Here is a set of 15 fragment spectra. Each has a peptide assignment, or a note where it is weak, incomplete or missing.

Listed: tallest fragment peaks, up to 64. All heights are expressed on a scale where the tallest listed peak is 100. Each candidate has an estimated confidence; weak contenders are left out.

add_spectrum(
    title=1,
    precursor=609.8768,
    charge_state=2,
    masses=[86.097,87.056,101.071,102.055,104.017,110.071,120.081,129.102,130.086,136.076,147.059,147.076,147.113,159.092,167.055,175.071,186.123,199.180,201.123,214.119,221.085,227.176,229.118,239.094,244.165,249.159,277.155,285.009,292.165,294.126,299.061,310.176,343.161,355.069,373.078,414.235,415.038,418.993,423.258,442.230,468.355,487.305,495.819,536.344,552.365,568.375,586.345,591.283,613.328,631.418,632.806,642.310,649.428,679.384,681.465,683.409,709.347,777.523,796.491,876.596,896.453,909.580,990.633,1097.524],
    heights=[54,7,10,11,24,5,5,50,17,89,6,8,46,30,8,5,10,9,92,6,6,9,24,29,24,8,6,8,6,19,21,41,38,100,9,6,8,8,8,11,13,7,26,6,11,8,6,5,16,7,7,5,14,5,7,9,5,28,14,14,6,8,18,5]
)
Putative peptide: unknown

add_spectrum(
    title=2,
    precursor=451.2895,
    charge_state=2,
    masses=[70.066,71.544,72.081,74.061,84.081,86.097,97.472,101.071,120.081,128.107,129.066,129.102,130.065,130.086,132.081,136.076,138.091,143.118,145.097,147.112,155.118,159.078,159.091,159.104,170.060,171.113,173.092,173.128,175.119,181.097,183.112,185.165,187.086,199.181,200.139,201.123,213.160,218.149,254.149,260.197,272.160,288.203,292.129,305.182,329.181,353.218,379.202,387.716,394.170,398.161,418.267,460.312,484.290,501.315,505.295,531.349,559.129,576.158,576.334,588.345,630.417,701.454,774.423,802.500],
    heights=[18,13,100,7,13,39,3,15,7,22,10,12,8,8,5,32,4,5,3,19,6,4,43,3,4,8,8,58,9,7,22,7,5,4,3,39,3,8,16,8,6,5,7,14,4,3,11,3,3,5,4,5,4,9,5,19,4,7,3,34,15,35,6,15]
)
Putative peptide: none found

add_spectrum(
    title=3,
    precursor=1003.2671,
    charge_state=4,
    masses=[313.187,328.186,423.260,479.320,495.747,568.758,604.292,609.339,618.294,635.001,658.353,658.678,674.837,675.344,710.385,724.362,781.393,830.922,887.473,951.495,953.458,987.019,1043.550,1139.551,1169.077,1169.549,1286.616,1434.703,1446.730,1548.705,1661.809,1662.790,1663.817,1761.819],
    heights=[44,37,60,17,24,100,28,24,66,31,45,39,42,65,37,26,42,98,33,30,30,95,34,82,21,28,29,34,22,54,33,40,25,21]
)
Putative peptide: ELHSHVTNAM(ox)VLVNVLQAIYVIDFFWNETWYLK as its M+1 isotope, secure
Modified residues: oxidation on M10 | Explained intensity: 86% | Bonds covered: 19 of 32
Ions assigned: 568.758 -> b10^2 | 830.922 -> b15^2 | 987.019 -> b18^2 | 1139.551 -> y8 | 618.294 -> b11^2 | 675.344 -> b12^2 13C | 423.260 -> y3 | 1548.705 -> y11 | 658.353 -> b18^3 | 313.187 -> internal-VNV | 781.393 -> b14^2 | 674.837 -> b12^2 | 1662.790 -> y12 13C | 658.678 -> b18^3 13C | 710.385 -> y5 | 328.186 -> internal-VID | 1043.550 -> b19^2 | 1661.809 -> y12 | 887.473 -> b16^2 | 953.458 -> y7 | 951.495 -> b17^2 | 1286.616 -> y9 | 604.292 -> b5 | 724.362 -> b13^2 | 1663.817 -> y12 13C2 | 609.339 -> y4

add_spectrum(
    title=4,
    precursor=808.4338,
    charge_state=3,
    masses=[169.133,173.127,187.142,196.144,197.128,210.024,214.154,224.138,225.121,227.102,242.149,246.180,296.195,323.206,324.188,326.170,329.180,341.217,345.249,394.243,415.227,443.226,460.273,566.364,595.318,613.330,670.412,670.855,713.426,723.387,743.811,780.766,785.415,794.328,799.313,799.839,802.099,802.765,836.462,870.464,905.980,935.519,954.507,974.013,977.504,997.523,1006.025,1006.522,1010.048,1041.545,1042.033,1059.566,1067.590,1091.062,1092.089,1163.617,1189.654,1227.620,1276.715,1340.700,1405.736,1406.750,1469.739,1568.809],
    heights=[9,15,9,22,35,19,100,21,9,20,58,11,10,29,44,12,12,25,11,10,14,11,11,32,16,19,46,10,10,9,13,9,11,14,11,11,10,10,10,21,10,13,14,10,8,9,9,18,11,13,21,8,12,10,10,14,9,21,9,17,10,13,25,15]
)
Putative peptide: QIVAGGSAGLVEIC(cam)LM(ox)HPLDVVK as its M+1 isotope, secure
Modified residues: carbamidomethylation on C14 and oxidation on M16 | Explained intensity: 68% | Bonds covered: 15 of 22
Ions assigned: 214.154 -> a2 | 242.149 -> b2 | 670.412 -> y6 | 324.188 -> b3-17 | 323.206 -> b3-18 | 1469.739 -> y12 | 341.217 -> b3 | 224.138 -> b2-18 | 1227.620 -> y10 | 1042.033 -> y20^2 13C | 613.330 -> b7 | 1006.522 -> y19^2 13C | 1340.700 -> y11 | 595.318 -> b7-18 | 1568.809 -> y13 | 173.127 -> y3^2 | 1163.617 -> y10-64 | 954.507 -> y8 | 1041.545 -> y20^2 | 935.519 -> b11-18 | 1406.750 -> y12-64 13C | 329.180 -> internal-SAGL | 1067.590 -> y9 | 326.170 -> internal-PLD | 460.273 -> y4 | 246.180 -> y2 | 345.249 -> y3 | 1091.062 -> y21^2 | 1405.736 -> y12-64 | 836.462 -> b10-18 | 802.099 -> parent-18^3 | 394.243 -> b4-18 | 974.013 -> y19-64^2 | 670.855 -> y11^2 | 1006.025 -> y19^2 | 1276.715 -> y11-64 | 225.121 -> b2-17 | 723.387 -> b9-18 | 977.504 -> y18^2

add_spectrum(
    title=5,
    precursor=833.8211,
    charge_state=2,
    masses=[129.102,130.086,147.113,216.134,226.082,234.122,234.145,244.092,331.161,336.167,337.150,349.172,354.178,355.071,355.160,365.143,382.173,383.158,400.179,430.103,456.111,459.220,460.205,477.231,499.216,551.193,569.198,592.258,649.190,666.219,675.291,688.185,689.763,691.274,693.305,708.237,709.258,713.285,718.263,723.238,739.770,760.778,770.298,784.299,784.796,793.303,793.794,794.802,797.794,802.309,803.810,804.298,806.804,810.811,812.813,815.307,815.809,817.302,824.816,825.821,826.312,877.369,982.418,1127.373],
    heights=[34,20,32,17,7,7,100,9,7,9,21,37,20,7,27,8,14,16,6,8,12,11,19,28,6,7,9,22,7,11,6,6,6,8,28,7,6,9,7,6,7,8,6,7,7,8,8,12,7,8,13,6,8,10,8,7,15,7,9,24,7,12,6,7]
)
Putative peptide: unassigned

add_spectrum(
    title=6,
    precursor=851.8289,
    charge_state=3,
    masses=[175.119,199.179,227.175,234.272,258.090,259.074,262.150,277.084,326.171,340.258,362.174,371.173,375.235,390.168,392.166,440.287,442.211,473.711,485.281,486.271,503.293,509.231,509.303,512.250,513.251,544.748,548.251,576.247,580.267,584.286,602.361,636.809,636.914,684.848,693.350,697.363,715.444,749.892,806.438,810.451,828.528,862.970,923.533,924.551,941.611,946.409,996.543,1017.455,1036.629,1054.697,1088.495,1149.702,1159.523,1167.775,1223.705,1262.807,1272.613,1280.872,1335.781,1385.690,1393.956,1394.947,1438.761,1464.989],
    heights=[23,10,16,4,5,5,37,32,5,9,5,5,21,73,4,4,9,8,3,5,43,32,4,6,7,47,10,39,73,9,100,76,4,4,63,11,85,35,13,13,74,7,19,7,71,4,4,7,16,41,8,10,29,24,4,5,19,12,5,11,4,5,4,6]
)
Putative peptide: M(ox)ELWPC(cam)LAAALLLLLLLVQLSR as its M+1 isotope, secure
Modified residues: oxidation on M1 and carbamidomethylation on C6 | Explained intensity: 65% | Bonds covered: 18 of 21
Ions assigned: 602.361 -> y5 | 715.444 -> y6 | 828.528 -> y7 | 390.168 -> b3 | 941.611 -> y8 | 503.293 -> y4 | 1054.697 -> y9 | 576.247 -> b4 | 262.150 -> y2 | 277.084 -> b2 | 1159.523 -> b10 | 1167.775 -> y10 | 175.119 -> y1 | 375.235 -> y3 | 1272.613 -> b11 | 227.175 -> internal-LL | 1280.872 -> y11 | 1385.690 -> b12 | 548.251 -> a4 | 199.179 -> internal-LL-28 | 584.286 -> internal-PC(cam)LAAA | 340.258 -> internal-LLL | 442.211 -> internal-PC(cam)LA | 1088.495 -> b9 | 513.251 -> internal-PC(cam)LAA | 1017.455 -> b8 | 1464.989 -> y13 | 512.250 -> b4-64 | 362.174 -> a3 | 371.173 -> internal-PC(cam)L | 1394.947 -> y12 13C | 326.171 -> b3-64 | 486.271 -> y4-17 | 258.090 -> internal-PC(cam) | 259.074 -> b2-18 | 1393.956 -> y12 | 946.409 -> b7 | 485.281 -> y4-18

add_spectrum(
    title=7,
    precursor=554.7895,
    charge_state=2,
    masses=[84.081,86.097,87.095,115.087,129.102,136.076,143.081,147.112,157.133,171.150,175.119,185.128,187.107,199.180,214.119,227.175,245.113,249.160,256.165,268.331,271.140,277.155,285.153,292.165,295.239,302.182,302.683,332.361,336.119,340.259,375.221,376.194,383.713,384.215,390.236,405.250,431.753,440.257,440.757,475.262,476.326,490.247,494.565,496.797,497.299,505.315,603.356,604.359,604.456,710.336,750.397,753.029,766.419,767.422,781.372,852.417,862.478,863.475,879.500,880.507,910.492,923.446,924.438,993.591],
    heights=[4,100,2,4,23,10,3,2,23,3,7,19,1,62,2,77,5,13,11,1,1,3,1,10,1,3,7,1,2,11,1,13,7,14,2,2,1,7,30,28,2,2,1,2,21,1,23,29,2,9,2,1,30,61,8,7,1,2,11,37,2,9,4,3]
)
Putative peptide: no confident match

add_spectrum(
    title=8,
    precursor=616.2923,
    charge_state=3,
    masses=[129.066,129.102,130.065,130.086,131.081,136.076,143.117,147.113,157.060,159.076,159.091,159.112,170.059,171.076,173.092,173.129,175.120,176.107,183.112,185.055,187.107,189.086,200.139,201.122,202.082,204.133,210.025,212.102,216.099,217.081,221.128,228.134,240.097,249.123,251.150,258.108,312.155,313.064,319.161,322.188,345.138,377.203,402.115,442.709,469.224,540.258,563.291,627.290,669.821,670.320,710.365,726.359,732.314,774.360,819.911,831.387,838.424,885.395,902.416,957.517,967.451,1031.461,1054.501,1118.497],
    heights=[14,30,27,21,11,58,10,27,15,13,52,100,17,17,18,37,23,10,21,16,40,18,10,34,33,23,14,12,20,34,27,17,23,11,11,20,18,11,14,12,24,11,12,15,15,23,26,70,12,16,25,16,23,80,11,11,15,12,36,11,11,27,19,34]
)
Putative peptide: no peptide assigned

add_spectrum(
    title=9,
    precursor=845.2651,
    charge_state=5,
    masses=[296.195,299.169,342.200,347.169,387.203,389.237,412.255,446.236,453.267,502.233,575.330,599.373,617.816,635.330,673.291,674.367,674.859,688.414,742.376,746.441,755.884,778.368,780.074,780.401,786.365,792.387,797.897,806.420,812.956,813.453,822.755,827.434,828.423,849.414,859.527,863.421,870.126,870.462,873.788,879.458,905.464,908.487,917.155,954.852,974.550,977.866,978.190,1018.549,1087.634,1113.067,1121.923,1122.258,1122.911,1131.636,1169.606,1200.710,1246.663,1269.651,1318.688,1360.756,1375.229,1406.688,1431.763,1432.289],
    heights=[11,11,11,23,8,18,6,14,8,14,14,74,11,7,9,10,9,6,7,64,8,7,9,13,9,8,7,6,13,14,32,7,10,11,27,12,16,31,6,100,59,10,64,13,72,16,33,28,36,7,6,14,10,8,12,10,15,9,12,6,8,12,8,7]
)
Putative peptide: AQVLYHAISNHLYTPEHHLIQAVLLC(cam)LLDLFPILEK, secure
Modified residues: carbamidomethylation on C26 | Explained intensity: 62% | Bonds covered: 19 of 35
Ions assigned: 879.458 -> b23^3 | 599.373 -> y5 | 974.550 -> y8 | 746.441 -> y6 | 917.155 -> b24^3 | 1087.634 -> y9 | 822.755 -> b21^3 | 859.527 -> y7 | 389.237 -> y3 | 1122.258 -> b29^3 13C | 502.233 -> internal-C(cam)LLD | 780.401 -> b20^3 13C | 954.852 -> b25^3 | 1318.688 -> b23^2 | 1169.606 -> b20^2 | 299.169 -> b3 | 342.200 -> internal-LLD | 617.816 -> b11^2 | 1200.710 -> y10 | 674.367 -> b12^2 | 674.859 -> b12^2 13C | 780.074 -> b20^3 | 1375.229 -> b24^2 | 755.884 -> b13^2 | 387.203 -> internal-LLC(cam) | 453.267 -> internal-PILE | 1431.763 -> b25^2 | 797.897 -> b14-17^2 | 742.376 -> b19^3 | 1113.067 -> b19^2 | 806.420 -> b14^2 | 412.255 -> b4 | 1121.923 -> b29^3 | 1360.756 -> y11

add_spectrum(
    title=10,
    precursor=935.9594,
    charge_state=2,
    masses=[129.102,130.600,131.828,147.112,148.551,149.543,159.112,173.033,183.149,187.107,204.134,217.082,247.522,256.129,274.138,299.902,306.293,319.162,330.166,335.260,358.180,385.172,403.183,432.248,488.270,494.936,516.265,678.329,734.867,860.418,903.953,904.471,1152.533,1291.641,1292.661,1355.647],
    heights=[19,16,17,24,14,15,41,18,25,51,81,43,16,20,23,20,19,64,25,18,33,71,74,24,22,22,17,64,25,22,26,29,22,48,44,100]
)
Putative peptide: unknown

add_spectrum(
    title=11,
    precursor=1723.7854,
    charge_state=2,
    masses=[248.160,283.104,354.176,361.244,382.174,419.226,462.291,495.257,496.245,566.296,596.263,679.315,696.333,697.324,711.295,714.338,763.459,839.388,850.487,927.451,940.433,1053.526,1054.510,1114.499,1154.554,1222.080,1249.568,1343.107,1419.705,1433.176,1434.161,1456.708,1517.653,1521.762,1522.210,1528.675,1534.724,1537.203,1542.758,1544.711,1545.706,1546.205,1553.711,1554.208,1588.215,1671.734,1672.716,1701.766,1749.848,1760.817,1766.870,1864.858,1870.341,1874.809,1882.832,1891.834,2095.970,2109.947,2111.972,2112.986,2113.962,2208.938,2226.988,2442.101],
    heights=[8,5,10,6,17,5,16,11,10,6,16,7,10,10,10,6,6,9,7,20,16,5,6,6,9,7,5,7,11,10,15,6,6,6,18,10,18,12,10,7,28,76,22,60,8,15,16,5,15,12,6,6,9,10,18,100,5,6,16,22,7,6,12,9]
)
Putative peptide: unknown

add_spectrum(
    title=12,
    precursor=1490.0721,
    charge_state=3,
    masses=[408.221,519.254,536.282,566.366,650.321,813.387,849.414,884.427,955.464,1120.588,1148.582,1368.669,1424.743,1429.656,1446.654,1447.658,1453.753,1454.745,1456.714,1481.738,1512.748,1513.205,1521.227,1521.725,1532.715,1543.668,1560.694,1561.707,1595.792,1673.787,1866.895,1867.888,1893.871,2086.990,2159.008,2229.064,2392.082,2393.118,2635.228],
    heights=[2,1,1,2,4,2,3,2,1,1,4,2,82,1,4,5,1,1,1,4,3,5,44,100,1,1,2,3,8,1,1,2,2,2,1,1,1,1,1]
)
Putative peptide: unknown

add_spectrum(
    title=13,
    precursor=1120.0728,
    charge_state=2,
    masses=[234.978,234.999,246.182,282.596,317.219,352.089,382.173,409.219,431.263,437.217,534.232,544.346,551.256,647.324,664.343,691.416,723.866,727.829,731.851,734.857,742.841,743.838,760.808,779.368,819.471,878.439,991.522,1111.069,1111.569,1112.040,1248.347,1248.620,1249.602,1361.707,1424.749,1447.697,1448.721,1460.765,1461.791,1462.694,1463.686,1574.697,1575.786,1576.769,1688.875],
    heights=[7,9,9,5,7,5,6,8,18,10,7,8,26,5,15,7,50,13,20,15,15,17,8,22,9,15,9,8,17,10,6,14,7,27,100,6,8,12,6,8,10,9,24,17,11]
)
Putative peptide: no peptide assigned

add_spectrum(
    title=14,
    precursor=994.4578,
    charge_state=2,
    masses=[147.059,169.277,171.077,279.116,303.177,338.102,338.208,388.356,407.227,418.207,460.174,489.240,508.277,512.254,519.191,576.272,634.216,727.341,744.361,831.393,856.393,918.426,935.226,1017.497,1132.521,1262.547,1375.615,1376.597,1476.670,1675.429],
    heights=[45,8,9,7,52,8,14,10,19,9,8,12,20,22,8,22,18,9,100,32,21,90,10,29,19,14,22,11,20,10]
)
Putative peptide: unassigned

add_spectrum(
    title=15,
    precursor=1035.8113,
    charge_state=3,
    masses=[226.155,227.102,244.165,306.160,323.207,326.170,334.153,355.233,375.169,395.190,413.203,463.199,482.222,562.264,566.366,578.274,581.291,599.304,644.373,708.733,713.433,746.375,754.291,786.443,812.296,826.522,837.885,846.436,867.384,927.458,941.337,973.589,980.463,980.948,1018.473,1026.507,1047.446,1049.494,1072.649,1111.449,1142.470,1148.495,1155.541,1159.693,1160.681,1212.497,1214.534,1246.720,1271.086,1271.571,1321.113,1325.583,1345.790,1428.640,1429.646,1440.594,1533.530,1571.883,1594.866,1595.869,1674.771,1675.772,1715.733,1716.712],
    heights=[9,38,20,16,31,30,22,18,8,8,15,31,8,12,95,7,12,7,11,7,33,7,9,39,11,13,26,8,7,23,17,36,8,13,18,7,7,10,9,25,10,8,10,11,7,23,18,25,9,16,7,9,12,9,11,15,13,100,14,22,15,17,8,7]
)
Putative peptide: unidentified

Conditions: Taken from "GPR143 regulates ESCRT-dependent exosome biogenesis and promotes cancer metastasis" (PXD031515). This one is from Homo sapiens. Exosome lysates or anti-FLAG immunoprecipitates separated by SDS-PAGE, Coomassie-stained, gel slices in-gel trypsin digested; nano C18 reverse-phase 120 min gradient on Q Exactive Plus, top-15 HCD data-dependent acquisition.